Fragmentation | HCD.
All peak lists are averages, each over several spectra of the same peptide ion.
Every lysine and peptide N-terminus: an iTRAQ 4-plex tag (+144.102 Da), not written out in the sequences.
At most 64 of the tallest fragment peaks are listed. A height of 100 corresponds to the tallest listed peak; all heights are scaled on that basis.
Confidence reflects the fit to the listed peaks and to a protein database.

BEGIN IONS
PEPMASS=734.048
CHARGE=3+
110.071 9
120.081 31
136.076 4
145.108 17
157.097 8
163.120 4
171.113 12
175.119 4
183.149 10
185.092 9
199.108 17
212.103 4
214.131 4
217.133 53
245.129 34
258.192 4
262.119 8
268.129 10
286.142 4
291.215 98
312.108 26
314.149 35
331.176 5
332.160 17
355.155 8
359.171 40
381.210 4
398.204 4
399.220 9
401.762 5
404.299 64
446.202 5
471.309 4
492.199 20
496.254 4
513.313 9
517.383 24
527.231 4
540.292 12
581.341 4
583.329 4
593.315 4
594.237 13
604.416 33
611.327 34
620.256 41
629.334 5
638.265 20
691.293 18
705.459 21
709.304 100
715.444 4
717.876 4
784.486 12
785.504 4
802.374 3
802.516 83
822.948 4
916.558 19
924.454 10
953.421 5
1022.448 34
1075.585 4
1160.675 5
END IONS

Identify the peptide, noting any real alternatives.
S(ph)PTQAPFSPFNPTSLIK
Reliability: almost certain

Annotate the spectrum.
120.081: imm(F), 145.108: cleaved tag, 157.097: int(SP-CO), 171.113: int(PT-CO), 185.092: int(SP), 199.108: int(PT), 212.103: int(NP), 217.133: int(PF-CO), 245.129: int(PF), 262.119: int(FN), 268.129: int(PTS-H2O), 286.142: int(PTS), 291.215: y1, 312.108: b1, 314.149: int(PFS-H2O), 332.160: int(PFS), 359.171: int(PFN), 398.204: int(PTQA), 399.220: int(PTSL), 401.762: y6 2+, 404.299: y2, 446.202: int(SPFN), 492.199: b3-H2O, 517.383: y3, 540.292: b4-H3PO4, 604.416: y4, 611.327: b5-H3PO4, 620.256: b4-H2O, 638.265: b4, 691.293: b5-H2O, 705.459: y5, 709.304: b5, 802.516: y6, 916.558: y7, 953.421: b7, 1022.448: b8-H2O, 1160.675: y9

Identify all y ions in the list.
y1, y2, y3, y4, y5, y6, y7 and y9.

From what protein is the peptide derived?
ETS-related transcription factor Elf-4 (Elf4, Q9Z2U4), residues 633 to 649.

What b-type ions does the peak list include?
b1, b4, b5 and b7.

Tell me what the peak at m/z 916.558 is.
The annotation at m/z 916.558 is y7, which stands for the last 7 residues (NPTSLIK), charge 1+.